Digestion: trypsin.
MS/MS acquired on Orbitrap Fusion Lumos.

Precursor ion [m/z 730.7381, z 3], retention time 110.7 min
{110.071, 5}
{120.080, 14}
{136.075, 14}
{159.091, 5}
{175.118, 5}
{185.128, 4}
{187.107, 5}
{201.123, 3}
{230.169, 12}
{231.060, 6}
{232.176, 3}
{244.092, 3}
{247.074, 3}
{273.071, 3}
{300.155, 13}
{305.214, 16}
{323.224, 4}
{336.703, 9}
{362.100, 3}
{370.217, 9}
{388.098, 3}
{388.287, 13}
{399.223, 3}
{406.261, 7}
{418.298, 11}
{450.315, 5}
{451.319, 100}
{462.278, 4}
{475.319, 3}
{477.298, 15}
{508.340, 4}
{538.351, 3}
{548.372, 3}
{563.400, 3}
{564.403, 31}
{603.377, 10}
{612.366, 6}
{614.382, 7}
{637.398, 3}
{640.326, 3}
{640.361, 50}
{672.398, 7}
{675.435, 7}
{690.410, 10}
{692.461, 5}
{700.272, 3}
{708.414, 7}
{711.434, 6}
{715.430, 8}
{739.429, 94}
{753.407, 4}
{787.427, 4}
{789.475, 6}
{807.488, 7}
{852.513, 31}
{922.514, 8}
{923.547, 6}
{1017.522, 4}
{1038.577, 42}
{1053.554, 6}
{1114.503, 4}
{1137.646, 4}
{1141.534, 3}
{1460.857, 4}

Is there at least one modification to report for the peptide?
Yes (a TMTpro tag on the N-terminus and a TMTpro tag on K14).

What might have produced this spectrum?
[TMTpro]-TAYVLADVMDDQLK[TMTpro]
How sure: confident

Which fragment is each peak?
451.319: y1
739.429: b4
640.361: b3
1038.577: b7
564.403: y2
852.513: b5
305.214: tag ion
477.298: b2
136.075: imm. Y
300.155: int. LAD
922.514: y5
807.488: y4
675.435: y3-NH3
406.261: b1
923.547: b6
711.434: a4
1053.554: y6
789.475: y4-H2O
612.366: a3
231.060: int. DD
692.461: y3
1137.646: b8
185.128: int. LA
247.074: int. MD
244.092: int. DQ
399.223: int. VLAD
362.100: int. MDD

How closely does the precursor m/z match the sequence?
The calculated m/z is 730.7372, so the error is +1.2 ppm.